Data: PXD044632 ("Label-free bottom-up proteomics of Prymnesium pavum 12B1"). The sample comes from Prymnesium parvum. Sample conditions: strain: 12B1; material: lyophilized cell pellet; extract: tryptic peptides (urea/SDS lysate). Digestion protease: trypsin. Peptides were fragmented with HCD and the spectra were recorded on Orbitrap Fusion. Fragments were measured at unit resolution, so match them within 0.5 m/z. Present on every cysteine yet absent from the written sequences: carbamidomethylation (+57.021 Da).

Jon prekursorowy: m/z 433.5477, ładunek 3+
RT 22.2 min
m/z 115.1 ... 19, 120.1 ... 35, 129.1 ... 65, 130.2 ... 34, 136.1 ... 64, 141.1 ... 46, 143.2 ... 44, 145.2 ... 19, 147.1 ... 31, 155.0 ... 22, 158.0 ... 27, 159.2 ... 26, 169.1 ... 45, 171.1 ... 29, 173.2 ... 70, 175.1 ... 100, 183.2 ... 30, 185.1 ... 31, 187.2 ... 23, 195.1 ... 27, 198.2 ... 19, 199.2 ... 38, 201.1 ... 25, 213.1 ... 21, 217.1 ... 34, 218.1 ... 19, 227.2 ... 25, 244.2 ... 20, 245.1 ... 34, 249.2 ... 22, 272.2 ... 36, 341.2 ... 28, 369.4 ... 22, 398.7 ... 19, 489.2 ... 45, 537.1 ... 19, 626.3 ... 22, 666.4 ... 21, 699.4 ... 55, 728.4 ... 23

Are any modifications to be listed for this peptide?
No, nothing to report.

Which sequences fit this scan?
LLDETTHGQER
Probability correct: 0.95

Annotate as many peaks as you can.
158.0 y1-NH3, 175.1 y1, 199.2 a2, 227.2 b2, 245.1 y4^2, 489.2 y4, 537.1 y9^2, 626.3 y5